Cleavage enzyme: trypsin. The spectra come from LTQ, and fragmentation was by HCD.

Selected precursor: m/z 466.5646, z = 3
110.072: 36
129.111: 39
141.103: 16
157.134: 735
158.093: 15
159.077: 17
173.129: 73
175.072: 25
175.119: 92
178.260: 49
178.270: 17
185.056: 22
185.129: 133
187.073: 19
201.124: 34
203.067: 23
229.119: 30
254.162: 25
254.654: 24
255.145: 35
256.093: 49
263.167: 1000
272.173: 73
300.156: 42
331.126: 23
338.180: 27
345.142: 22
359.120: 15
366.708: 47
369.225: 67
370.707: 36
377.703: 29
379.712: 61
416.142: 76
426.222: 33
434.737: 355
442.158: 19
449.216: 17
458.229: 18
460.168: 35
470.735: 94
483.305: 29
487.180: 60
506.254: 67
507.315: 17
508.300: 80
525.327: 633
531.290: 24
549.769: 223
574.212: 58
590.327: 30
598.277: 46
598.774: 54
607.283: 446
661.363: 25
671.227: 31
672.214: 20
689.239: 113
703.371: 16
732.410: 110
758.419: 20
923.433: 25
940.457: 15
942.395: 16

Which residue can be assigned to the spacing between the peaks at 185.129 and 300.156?
Difference 115.027, in line with aspartate (D) (residue mass 115.027).

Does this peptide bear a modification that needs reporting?
No, none.

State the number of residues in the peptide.
Residues: 13.

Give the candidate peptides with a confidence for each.
* AIDSAGENDPRPR (99%)

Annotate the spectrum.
{"157.134": "a2", "158.093": "y1-NH3", "159.077": "internal-SA", "175.072": "internal-DS-CO", "175.119": "y1", "185.056": "internal-DS-H2O", "185.129": "b2", "187.073": "internal-GE", "201.124": "internal-ID-CO", "203.067": "internal-DS", "229.119": "internal-ID", "254.162": "y2-H2O", "254.654": "y4-NH3^2+", "255.145": "y2-NH3", "263.167": "y4^2+", "272.173": "y2", "300.156": "b3", "331.126": "internal-DSAG", "345.142": "internal-SAGE", "359.120": "internal-END", "377.703": "y6^2+", "416.142": "internal-GEND", "458.229": "b5", "470.735": "y8^2+", "506.254": "y9^2+", "507.315": "y4-H2O", "508.300": "y4-NH3", "525.327": "y4", "549.769": "y10^2+", "598.277": "y11-H2O^2+", "598.774": "y11-NH3^2+", "607.283": "y11^2+", "923.433": "y8-NH3", "940.457": "y8"}

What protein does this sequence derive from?
tRNA (guanine-N(1)-)-methyltransferase (trmD, Q2K380), residues 72 to 84.

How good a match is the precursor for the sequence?
theoretical_mz=466.5638; error=+1.8 ppm.

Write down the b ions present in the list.
b2, b3 and b5.